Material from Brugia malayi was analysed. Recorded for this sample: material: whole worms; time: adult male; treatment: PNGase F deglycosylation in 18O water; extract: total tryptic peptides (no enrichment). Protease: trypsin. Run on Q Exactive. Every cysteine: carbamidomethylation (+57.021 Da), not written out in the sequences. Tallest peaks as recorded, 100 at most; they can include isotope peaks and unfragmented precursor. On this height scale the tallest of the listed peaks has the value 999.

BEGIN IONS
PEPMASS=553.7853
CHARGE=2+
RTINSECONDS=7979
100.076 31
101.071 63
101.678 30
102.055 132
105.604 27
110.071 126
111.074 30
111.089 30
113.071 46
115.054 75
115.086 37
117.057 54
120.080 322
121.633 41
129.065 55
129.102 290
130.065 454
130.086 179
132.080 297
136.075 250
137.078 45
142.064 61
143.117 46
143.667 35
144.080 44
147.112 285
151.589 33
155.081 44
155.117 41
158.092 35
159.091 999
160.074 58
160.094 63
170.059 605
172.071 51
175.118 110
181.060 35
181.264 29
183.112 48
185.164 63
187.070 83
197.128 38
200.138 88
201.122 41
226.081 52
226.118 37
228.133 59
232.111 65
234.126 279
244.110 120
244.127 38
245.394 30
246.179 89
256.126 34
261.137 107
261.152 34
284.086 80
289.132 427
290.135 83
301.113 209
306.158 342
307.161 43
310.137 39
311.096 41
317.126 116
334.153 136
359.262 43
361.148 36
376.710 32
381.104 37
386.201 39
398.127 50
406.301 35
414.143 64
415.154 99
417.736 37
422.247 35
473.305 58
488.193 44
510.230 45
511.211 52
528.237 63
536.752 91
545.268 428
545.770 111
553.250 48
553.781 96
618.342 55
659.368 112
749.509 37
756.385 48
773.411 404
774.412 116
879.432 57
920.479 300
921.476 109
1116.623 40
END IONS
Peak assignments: y1 +K (147.11) | y2 +V (246.18) | y3 +I (359.26) | y4 +N (473.31) | y6 +GE (659.37) | y7 +N (773.41) | y8 +F (920.48) | b2 +WF (334.15) | y1-H2O (129.10) | y1-NH3 (130.09) | y7-NH3 (756.39) | b4-NH3 (488.19) | a2 (306.16) | precursor-NH3++ (545.27) | precursor++ (553.78) | int(NGE) (301.11) | int(NGEN) (415.15) | E immonium (102.06) | F immonium (120.08) | W immonium (159.09) | W immonium isotope (160.09) | a2 isotope (307.16) | precursor-NH3++ isotope (545.77) | y7 isotope (774.41) | y8 isotope (921.48)
Candidate: WFNGENIVK (confident, 99%)
Modified residues: none
Theoretical neutral mass: 1105.5556 Da
Precursor error: +0.4 ppm
Matched intensity: 47%
Cleavages seen: 7 of 8
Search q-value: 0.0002
Precursor neutral mass: 1105.556 Da